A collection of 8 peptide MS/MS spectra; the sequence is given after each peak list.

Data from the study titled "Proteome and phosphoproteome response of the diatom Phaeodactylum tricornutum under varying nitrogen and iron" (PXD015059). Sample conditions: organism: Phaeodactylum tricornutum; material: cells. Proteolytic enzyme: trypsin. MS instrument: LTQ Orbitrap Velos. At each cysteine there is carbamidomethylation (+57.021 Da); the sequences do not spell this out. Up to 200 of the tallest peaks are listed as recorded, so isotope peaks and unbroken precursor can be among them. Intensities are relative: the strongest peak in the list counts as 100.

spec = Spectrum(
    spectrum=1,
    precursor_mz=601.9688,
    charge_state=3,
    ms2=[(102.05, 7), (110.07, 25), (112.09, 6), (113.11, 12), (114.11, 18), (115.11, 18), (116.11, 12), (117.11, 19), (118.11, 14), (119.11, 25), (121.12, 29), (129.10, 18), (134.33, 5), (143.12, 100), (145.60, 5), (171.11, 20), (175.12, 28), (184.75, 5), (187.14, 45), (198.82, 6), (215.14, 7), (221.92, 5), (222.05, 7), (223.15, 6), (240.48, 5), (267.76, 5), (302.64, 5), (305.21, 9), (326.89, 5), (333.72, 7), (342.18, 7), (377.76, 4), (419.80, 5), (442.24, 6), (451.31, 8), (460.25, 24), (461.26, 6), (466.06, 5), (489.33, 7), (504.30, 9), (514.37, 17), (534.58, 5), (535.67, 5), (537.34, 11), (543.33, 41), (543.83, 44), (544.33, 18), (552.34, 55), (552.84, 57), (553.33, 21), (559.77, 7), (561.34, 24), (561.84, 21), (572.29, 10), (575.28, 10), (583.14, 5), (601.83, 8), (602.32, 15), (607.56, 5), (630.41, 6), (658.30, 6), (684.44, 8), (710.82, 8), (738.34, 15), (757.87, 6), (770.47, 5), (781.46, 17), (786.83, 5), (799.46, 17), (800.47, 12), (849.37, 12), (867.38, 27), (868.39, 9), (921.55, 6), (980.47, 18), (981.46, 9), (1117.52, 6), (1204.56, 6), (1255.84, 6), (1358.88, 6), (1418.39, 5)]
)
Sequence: GITINTSHIEYDTPSR - very high
Peak identities: imm E at 102.05 | imm H at 110.07 | imm R-NH3 at 112.09 | a2+ at 143.12 | b2+ at 171.11 | y1+ at 175.12 | y3-NH3+ at 342.18 | y4-H2O+ at 442.24 | y4+ at 460.25 | y5+ at 575.28 | y6+ at 738.34 | y13-H2O++ at 757.87 | y7-H2O+ at 849.37 | y7+ at 867.38 | y7+ iso1 at 868.39 | y8+ at 980.47 | y9+ at 1117.52 | y10+ at 1204.56

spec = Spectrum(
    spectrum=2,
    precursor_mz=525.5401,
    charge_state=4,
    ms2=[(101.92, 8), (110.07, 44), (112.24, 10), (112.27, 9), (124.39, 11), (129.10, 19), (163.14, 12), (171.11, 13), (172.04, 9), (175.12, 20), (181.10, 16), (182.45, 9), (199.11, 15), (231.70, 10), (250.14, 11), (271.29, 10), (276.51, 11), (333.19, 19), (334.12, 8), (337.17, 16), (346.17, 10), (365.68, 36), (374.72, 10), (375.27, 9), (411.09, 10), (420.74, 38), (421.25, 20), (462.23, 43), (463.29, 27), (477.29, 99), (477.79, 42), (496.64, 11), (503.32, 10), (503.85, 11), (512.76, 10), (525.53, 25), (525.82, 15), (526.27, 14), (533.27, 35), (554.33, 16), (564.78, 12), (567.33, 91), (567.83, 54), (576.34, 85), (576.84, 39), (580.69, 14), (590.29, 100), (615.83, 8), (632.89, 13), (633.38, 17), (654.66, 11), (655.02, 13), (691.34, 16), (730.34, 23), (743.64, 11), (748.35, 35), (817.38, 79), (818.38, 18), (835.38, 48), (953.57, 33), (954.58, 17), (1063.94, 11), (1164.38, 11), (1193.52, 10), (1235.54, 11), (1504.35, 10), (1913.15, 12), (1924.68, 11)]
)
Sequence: KPAVHHIGIPTISGTGAEASR - very high
Peak identities: imm H at 110.07 | internal-AV at 171.11 | y1+ at 175.12 | internal-PT-H2O at 181.10 | internal-PT at 199.11 | y3+ at 333.19 | y7-H2O++ at 337.17 | y7++ at 346.17 | y8-H2O++ at 365.68 | b8++ at 420.74 | internal-HIGI at 421.25 | y4+ at 462.23 | b9++ at 477.29 | b9++ iso1 at 477.79 | y5+ at 533.27 | y12-H2O++ at 564.78 | b11-H2O++ at 567.33 | b11-H2O++ iso1 at 567.83 | b11++ at 576.34 | b11++ iso1 at 576.84 | y6+ at 590.29 | b12++ at 632.89 | y7+ at 691.34 | y8-H2O+ at 730.34 | y8+ at 748.35 | y9-H2O+ at 817.38 | y9-H2O+ iso1 at 818.38 | y9+ at 835.38 | b9+ at 953.57

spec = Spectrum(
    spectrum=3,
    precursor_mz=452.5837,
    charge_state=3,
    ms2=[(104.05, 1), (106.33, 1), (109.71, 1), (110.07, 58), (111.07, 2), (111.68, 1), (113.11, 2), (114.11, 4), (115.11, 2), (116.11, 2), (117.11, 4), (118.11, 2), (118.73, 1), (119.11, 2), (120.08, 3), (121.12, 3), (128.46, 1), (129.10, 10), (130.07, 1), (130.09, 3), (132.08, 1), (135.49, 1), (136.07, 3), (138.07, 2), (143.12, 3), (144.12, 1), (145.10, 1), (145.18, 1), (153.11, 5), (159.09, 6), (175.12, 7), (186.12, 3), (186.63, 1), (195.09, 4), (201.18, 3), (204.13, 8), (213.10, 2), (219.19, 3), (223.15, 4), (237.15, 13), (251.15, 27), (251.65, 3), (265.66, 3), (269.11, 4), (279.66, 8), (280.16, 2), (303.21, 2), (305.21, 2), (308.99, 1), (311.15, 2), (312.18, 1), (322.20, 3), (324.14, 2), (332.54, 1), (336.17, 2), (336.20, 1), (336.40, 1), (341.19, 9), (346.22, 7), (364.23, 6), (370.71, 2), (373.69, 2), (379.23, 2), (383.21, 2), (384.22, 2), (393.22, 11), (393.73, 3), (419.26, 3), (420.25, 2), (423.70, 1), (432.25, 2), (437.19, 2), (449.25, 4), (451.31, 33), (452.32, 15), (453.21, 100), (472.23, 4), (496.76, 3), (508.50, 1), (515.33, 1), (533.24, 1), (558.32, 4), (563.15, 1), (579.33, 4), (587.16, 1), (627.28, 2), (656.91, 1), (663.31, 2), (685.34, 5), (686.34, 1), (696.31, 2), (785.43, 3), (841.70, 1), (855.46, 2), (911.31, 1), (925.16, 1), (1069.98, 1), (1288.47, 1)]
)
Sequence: HLLHGLNVMHGK - very high
Peak identities: imm M at 104.05 | imm H at 110.07 | imm H iso1 at 111.07 | y1-H2O+ at 129.10 | y1-NH3+ at 130.09 | y2-H2O+ at 186.12 | internal-HG at 195.09 | y2+ at 204.13 | a2+ at 223.15 | b2+ at 251.15 | internal-MH at 269.11 | b5++ at 279.66 | b5++ iso1 at 280.16 | b6++ at 336.20 | y3+ at 341.19 | b3-H2O+ at 346.22 | b3+ at 364.23 | b7-H2O++ at 384.22 | b7++ at 393.22 | b7++ iso1 at 393.73 | y4+ at 472.23 | y9++ at 496.76 | b5+ at 558.32 | y6+ at 685.34 | y6+ iso1 at 686.34 | b7+ at 785.43 | y8+ at 855.46

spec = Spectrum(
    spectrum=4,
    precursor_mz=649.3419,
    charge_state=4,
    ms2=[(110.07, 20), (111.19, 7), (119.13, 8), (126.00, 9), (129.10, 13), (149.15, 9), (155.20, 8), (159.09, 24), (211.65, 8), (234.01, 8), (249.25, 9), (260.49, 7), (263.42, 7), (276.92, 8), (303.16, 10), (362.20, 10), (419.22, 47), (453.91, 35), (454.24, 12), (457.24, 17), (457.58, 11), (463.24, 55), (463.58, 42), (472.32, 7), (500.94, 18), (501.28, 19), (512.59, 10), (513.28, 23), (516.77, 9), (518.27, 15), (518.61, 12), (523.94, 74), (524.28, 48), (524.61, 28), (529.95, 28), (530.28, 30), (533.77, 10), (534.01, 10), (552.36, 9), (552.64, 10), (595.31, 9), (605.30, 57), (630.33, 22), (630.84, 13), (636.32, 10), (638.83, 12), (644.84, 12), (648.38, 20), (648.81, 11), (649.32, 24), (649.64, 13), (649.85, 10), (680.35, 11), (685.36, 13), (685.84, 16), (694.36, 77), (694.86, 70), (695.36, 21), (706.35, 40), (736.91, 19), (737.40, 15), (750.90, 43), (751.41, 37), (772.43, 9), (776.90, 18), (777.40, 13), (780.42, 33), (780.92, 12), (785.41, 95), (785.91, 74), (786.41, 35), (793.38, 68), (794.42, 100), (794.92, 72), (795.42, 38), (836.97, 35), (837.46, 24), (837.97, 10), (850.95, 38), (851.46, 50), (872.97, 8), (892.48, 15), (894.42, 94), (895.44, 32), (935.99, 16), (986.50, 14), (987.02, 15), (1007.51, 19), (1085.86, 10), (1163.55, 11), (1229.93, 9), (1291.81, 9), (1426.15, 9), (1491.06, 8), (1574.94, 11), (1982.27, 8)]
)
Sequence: QLRDQPHREVQLSLTSTWGSQK - very high
Peak identities: imm H at 110.07 | y1-H2O+ at 129.10 | imm W at 159.09 | y5++ at 303.16 | y3+ at 362.20 | y4+ at 419.22 | b11+++ at 463.24 | b11+++ iso1 at 463.58 | b12+++ at 500.94 | b12+++ iso1 at 501.28 | b4+ at 513.28 | b13+++ at 529.95 | b13+++ iso1 at 530.28 | y11-H2O++ at 595.31 | y5+ at 605.30 | b10++ at 630.33 | prec-H2O++++ at 644.84 | b11-H2O++ at 685.36 | b11-NH3++ at 685.84 | b11++ at 694.36 | b11++ iso1 at 694.86 | b11++ iso2 at 695.36 | y6+ at 706.35 | b12++ at 750.90 | b12++ iso1 at 751.41 | b13-H2O++ at 785.41 | b13-H2O++ iso1 at 785.91 | b13-H2O++ iso2 at 786.41 | y7+ at 793.38 | b13++ at 794.42 | b13++ iso1 at 794.92 | b13++ iso2 at 795.42 | b14++ at 850.95 | b15-H2O++ at 892.48 | y8+ at 894.42 | b16-H2O++ at 935.99 | b17-H2O++ at 986.50 | b17-NH3++ at 987.02 | y9+ at 1007.51

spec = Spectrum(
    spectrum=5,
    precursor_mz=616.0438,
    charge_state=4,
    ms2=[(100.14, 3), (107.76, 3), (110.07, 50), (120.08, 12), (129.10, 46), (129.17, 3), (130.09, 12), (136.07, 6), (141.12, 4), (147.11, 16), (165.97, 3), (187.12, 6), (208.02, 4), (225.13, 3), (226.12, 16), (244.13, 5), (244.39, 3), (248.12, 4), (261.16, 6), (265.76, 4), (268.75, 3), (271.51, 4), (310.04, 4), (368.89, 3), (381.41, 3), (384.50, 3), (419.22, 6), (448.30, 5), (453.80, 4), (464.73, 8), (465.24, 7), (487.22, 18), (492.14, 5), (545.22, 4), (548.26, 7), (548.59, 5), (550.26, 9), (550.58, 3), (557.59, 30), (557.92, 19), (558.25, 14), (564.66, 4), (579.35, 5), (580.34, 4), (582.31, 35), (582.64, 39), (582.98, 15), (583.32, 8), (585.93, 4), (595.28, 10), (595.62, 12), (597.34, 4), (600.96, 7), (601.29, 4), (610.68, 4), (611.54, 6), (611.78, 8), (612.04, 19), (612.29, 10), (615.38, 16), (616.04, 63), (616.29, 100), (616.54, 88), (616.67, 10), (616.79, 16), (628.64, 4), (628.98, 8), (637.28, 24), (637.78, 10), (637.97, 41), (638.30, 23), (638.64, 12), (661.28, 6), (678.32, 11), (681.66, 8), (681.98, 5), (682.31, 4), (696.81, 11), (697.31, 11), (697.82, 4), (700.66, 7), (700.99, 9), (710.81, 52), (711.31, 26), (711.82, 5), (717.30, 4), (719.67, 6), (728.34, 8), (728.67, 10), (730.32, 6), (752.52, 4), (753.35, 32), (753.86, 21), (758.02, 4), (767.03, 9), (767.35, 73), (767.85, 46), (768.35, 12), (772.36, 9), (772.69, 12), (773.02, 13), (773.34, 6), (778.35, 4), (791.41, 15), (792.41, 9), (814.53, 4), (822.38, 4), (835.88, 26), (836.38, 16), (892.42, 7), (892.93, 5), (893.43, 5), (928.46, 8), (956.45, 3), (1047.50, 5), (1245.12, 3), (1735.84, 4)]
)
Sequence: RTNDQDRDSQGFIHLQMGTNK - very high
Peak identities: imm H at 110.07 | imm F at 120.08 | y1-H2O+ at 129.10 | y1-NH3+ at 130.09 | y1+ at 147.11 | y2-NH3+ at 244.13 | y2+ at 261.16 | y4+ at 419.22 | y8++ at 464.73 | y8++ iso1 at 465.24 | b4+ at 487.22 | y5+ at 550.26 | b14+++ at 557.59 | b14+++ iso1 at 557.92 | b14+++ iso2 at 558.25 | b15+++ at 595.28 | b15+++ iso1 at 595.62 | prec-H2O++++ at 611.54 | prec-NH3++++ at 611.78 | prec++++ at 616.04 | prec++++ iso1 at 616.29 | prec++++ iso2 at 616.54 | prec++++ iso3 at 616.79 | b11++ at 637.28 | b11++ iso1 at 637.78 | b16+++ at 637.97 | b16+++ iso1 at 638.30 | b16+++ iso2 at 638.64 | y6-NH3+ at 661.28 | y6+ at 678.32 | b17+++ at 681.66 | b18+++ at 700.66 | b18+++ iso1 at 700.99 | b12++ at 710.81 | b12++ iso1 at 711.31 | b6+ at 730.32 | b13++ at 767.35 | b13++ iso1 at 767.85 | b13++ iso2 at 768.35 | b20+++ at 772.36 | b20+++ iso1 at 772.69 | y7+ at 791.41 | y7+ iso1 at 792.41 | b14++ at 835.88 | b15++ at 892.42 | y8+ at 928.46 | b16++ at 956.45

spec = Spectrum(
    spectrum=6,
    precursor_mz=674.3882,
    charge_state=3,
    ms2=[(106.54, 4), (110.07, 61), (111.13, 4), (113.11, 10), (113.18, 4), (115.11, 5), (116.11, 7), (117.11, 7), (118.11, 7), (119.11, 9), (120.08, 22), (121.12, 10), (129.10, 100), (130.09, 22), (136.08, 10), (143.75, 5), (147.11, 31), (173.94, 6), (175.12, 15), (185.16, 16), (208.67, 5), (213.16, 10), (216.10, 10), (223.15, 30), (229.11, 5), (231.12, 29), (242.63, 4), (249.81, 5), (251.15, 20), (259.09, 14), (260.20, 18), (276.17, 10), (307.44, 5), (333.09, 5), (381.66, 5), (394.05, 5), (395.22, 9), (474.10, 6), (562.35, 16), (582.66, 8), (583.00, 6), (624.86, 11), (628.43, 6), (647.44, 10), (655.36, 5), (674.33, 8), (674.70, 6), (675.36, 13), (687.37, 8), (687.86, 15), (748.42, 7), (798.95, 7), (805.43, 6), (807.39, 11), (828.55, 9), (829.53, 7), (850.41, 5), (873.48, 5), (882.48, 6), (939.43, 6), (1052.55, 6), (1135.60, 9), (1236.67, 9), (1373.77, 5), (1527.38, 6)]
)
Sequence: FKHITDGKEHTVALALLK - high
Peak identities: imm H at 110.07 | imm F at 120.08 | y1-H2O+ at 129.10 | y1-NH3+ at 130.09 | y1+ at 147.11 | y2+ at 260.20 | b2+ at 276.17 | b3-H2O+ at 395.22 | y16+++ at 582.66 | y16+++ iso1 at 583.00 | y6+ at 628.43 | y14++ at 748.42 | y8+ at 828.55 | y16++ at 873.48

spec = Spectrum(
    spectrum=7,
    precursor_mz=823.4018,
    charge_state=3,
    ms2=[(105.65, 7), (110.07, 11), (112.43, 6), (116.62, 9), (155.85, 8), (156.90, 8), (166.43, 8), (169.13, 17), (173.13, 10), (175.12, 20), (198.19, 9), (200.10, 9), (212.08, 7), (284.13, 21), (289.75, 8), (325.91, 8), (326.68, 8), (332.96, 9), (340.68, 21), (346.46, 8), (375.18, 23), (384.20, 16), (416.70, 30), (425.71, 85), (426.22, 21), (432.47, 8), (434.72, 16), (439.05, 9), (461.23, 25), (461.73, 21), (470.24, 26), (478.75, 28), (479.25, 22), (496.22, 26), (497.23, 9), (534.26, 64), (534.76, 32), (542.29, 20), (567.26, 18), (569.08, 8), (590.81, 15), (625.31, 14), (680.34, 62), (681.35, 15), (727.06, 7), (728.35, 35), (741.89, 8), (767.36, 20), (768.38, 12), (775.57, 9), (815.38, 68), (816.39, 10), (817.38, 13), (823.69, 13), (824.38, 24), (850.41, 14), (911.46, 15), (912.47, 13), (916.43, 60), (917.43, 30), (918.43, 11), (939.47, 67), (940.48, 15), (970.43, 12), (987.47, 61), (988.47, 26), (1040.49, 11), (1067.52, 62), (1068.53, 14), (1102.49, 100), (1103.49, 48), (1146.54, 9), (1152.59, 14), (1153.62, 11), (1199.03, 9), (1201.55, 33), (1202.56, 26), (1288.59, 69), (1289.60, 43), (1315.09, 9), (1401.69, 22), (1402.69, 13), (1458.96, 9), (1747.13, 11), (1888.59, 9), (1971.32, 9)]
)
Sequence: RSHDALSTAQLSVDATSGEVHMR - very high
Peak identities: imm H at 110.07 | y1+ at 175.12 | internal-AQ at 200.10 | b5++ at 284.13 | b6++ at 340.68 | b7-H2O++ at 375.18 | b7++ at 384.20 | b8-H2O++ at 425.71 | b8-H2O++ iso1 at 426.22 | b8++ at 434.72 | b9-H2O++ at 461.23 | b9++ at 470.24 | b4+ at 496.22 | b10++ at 534.26 | b10++ iso1 at 534.76 | y4+ at 542.29 | b5+ at 567.26 | b11++ at 590.81 | b12-H2O++ at 625.31 | b6+ at 680.34 | b6+ iso1 at 681.35 | y6+ at 728.35 | b7+ at 767.36 | b15-NH3++ at 768.38 | y7+ at 815.38 | prec-H2O+++ at 817.38 | b8-H2O+ at 850.41 | a9+ at 911.46 | y8+ at 916.43 | y8+ iso1 at 917.43 | y8+ iso2 at 918.43 | b9+ at 939.47 | y9-NH3+ at 970.43 | y9+ at 987.47 | y9+ iso1 at 988.47 | b10+ at 1067.52 | y10+ at 1102.49 | y10+ iso1 at 1103.49 | y11+ at 1201.55 | y11+ iso1 at 1202.56 | y12+ at 1288.59 | y12+ iso1 at 1289.60 | y13+ at 1401.69 | y13+ iso1 at 1402.69

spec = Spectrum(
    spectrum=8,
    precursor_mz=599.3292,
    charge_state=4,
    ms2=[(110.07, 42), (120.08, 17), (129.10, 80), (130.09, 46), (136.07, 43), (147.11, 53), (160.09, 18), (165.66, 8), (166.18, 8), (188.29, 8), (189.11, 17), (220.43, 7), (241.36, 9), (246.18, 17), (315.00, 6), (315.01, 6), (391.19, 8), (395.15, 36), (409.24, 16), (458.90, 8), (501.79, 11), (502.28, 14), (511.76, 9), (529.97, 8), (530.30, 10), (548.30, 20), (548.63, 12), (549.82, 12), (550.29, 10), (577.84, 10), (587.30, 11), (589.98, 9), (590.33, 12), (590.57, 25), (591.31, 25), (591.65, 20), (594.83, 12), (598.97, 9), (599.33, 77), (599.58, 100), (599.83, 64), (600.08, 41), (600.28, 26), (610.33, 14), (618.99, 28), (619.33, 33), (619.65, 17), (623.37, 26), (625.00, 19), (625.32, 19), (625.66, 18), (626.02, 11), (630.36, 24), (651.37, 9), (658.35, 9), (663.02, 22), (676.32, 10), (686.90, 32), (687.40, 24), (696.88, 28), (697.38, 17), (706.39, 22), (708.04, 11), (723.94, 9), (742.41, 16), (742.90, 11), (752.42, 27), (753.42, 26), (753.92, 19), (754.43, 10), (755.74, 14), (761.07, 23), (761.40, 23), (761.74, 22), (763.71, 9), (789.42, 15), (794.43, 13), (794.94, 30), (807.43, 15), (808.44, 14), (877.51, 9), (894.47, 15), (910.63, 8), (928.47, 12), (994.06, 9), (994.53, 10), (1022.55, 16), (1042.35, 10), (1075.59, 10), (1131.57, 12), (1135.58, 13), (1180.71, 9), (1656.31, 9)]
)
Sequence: IFRTTSTSQLKEIHETLYVK - very high
Peak identities: imm H at 110.07 | imm F at 120.08 | y1-H2O+ at 129.10 | y1-NH3+ at 130.09 | imm Y at 136.07 | y1+ at 147.11 | y2+ at 246.18 | y3+ at 409.24 | y8++ at 501.79 | b9++ at 511.76 | b14+++ at 548.30 | b14+++ iso1 at 548.63 | b15+++ at 591.31 | b15+++ iso1 at 591.65 | prec-H2O++++ at 594.83 | prec++++ at 599.33 | prec++++ iso1 at 599.58 | prec++++ iso2 at 599.83 | prec++++ iso3 at 600.08 | y5+ at 623.37 | b16+++ at 625.00 | y10++ at 630.36 | y11++ at 686.90 | y11++ iso1 at 687.40 | b12++ at 696.88 | b12++ iso1 at 697.38 | b6+ at 706.39 | y12-NH3++ at 742.41 | y6+ at 752.42 | y6+ iso1 at 753.42 | y6+ iso2 at 754.43 | y19+++ at 761.07 | y19+++ iso1 at 761.40 | y19+++ iso2 at 761.74 | b7-H2O+ at 789.42 | y13++ at 794.43 | b7+ at 807.43 | b8+ at 894.47 | b16-NH3++ at 928.47 | b10+ at 1135.58